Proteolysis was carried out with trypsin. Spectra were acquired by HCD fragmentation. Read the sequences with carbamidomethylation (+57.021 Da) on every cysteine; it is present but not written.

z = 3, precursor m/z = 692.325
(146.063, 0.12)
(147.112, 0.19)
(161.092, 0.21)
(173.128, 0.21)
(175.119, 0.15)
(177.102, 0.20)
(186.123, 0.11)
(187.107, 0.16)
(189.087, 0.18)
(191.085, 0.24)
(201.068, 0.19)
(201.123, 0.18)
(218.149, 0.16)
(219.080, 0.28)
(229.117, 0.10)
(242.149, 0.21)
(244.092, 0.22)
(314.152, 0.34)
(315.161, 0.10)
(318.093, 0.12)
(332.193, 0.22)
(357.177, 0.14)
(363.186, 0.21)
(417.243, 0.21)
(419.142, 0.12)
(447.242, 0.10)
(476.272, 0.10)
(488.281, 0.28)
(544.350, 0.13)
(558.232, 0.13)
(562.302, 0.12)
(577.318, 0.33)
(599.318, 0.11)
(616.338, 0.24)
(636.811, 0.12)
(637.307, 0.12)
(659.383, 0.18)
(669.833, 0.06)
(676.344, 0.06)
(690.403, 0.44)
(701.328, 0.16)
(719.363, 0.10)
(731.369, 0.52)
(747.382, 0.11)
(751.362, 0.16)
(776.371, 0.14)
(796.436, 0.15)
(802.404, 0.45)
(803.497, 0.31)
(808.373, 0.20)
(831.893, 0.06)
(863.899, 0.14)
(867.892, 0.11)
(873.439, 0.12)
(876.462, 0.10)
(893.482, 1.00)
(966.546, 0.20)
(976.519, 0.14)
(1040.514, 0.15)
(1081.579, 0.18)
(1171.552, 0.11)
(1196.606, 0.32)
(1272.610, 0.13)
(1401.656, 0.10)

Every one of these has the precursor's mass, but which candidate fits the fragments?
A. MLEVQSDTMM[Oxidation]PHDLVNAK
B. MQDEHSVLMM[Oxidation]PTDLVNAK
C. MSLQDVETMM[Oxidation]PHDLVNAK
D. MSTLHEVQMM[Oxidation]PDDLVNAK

Select C (MSLQDVETMM[Oxidation]PHDLVNAK). Counting the matched b and y ions gives 12 for A, 5 for B, 16 for C and 6 for D.

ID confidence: probable
Annotation: 147.112 is y1; 191.085 is a2; 201.068 is b2-18; 201.123 is y2-17; 218.149 is y2; 219.080 is b2; 314.152 is b3-18; 315.161 is y3-17; 332.193 is y3; 357.177 is int. LQD; 447.242 is y8(2+); 544.350 is y5; 558.232 is b5-17; 562.302 is int. PHDLV; 636.811 is y11(2+); 637.307 is y11(2+) isotope; 659.383 is y6; 676.344 is int. PHDLVN; 701.328 is y12(2+); 776.371 is y14-64(2+); 796.436 is y7; 808.373 is y14(2+); 863.899 is y15-17(2+); 876.462 is y8-17; 893.482 is y8; 976.519 is y9-64; 1040.514 is y9; 1171.552 is y10; 1272.610 is y11; 1401.656 is y12